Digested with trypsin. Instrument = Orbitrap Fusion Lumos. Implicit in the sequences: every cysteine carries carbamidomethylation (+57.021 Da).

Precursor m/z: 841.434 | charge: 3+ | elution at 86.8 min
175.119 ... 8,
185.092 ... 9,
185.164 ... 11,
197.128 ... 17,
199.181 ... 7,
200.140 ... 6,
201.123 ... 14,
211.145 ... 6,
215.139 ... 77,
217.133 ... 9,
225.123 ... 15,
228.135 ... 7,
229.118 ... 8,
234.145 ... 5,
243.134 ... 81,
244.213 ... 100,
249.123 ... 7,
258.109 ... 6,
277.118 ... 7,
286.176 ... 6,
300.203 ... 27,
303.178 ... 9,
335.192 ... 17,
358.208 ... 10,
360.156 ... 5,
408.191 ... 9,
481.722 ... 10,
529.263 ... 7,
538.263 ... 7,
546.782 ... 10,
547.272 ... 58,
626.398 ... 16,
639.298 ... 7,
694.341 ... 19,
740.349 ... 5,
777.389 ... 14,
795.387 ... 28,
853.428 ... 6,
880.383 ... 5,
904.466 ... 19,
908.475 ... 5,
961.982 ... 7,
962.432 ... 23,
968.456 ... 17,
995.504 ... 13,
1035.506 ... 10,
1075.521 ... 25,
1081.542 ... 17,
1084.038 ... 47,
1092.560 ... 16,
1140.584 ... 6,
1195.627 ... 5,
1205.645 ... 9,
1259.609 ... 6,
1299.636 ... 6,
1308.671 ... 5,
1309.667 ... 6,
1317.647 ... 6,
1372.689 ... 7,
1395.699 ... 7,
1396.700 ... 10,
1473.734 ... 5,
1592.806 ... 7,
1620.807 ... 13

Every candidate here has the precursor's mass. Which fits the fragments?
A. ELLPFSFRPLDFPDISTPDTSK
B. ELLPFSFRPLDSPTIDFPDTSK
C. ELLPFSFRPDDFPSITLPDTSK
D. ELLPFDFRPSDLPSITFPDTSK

D, which is ELLPFDFRPSDLPSITFPDTSK. b and y ions with a match: 8 for A, 9 for B, 10 for C and 17 for D.

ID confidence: 0.99
Peaks accounted for: {"y2": 234.145, "y3": 335.192, "y5": 547.272, "y6": 694.341, "y7": 795.387, "y8": 908.475, "y9": 995.504, "y10": 1092.560, "y10^2": 546.782, "y11": 1205.645, "y16^2": 904.466, "y17^2": 961.982, "y18^2": 1035.506, "y19^2": 1084.038, "y20^2": 1140.584, "b2": 243.134, "b11": 1317.647, "y5-H2O": 529.263, "y10-NH3": 1075.521, "y10-NH3^2": 538.263, "b2-H2O": 225.123, "b11-H2O": 1299.636, "a2": 215.139, "internal-PS": 185.092, "internal-SI": 201.123, "internal-LP": 211.145, "internal-DL": 229.118, "internal-TF": 249.123, "internal-PFD": 360.156}